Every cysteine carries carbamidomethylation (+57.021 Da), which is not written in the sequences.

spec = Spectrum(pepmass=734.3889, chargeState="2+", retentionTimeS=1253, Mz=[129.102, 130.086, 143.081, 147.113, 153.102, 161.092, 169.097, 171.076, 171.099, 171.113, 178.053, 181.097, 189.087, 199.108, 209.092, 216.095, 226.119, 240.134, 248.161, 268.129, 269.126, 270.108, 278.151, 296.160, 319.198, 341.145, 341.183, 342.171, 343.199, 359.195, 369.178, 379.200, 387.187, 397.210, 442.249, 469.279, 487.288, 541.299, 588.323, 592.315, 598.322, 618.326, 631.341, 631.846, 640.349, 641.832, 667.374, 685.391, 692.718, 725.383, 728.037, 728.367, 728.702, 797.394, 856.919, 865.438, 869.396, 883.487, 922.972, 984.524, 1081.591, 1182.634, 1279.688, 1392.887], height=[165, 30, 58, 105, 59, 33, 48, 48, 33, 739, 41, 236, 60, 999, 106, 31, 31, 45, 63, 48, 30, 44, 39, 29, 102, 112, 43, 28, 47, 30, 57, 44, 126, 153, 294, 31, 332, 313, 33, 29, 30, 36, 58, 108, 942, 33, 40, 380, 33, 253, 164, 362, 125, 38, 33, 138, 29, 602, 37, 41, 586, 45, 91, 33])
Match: STPTPTPTPTPAATK
Match probability: 0.99
Modified residues: none
Protein: Uncharacterized transmembrane protein DDB_G0282483 (DDB_G0282483, Q54SG3)
Protein positions: 239-253
Protein's organism: Dictyostelium discoideum
Observed mass: 1466.763 Da
Order not shown by the fragments: S1-T2, P7-T8, P9-T10, P11-A12
Peak annotations: 147.11 is y1 +K, 248.16 is y2 +T, 319.20 is y3 +A, 487.29 is y5 +PA, 685.39 is y7 +PT, 343.20 is y7²⁺, 883.49 is y9 +PT, 442.25 is y9²⁺, 984.52 is y10 +T, 1081.59 is y11 +P, 541.30 is y11²⁺, 1182.63 is y12 +T, 1279.69 is y13 +P, 640.35 is y13²⁺, 189.09 is b2 +ST, 387.19 is b4 +PT, 129.10 is y1-H2O, 130.09 is y1-NH3, 469.28 is y5-H2O, 667.37 is y7-H2O, 631.34 is y13-H2O²⁺, 171.08 is b2-H2O, 268.13 is b3-H2O, 369.18 is b4-H2O, 161.09 is a2, 359.20 is a4, 725.38 is prec-H2O²⁺, 143.08 is int. AA, 169.10 is int. PA, 171.11 is int. TP-CO, 181.10 is int. TP-H2O, 199.11 is int. TP, 240.13 is int. PAA, 278.15 is int. PTP-H2O, 296.16 is int. PTP, 341.18 is int. TPAA, 397.21 is int. TPTP

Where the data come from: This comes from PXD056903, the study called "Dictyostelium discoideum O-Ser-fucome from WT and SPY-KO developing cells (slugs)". The biological material was derived from Dictyostelium discoideum. Sample conditions: strain: AX3; genotype: wild type; treatment: immunoprecipitation with anti-O-Ser-fucose antibody; extract: anti-FOS immunoprecipitate. Digestion: trypsin. The instrument in this experiment was Q Exactive Plus; ions were fragmented by HCD.